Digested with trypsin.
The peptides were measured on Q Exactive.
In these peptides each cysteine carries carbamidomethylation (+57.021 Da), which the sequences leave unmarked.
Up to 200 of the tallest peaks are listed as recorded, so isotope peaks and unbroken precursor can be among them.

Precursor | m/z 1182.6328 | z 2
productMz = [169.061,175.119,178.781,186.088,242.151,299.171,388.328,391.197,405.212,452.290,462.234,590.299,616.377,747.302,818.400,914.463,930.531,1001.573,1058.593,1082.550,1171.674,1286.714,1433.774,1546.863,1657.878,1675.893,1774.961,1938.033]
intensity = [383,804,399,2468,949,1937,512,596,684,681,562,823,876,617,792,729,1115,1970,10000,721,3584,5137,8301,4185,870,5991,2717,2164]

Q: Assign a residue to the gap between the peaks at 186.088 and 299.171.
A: The gap is 113.083, which matches leucine or isoleucine (L/I), residue mass 113.084.

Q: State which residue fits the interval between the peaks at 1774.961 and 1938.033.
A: The separation is 163.072, consistent with tyrosine (Y) at residue mass 163.063.

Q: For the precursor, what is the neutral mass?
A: The m/z less the proton mass (1.00728), all multiplied by 2, is 2363.251 Da.

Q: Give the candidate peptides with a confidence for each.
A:
#1 GQLQYVEIFDIGANSITNILR 0.99

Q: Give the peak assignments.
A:
- b2-NH3, 169.061
- y1, 175.119
- b2, 186.088
- int(QL), 242.151
- b3, 299.171
- int(QYV), 391.197
- int(LQY), 405.212
- b5, 590.299
- y5, 616.377
- b7, 818.400
- b8-NH3, 914.463
- y8, 930.531
- y9, 1001.573
- y10, 1058.593
- y11, 1171.674
- y12, 1286.714
- y13, 1433.774
- y14, 1546.863
- y15-H2O, 1657.878
- y15, 1675.893
- y16, 1774.961
- y17, 1938.033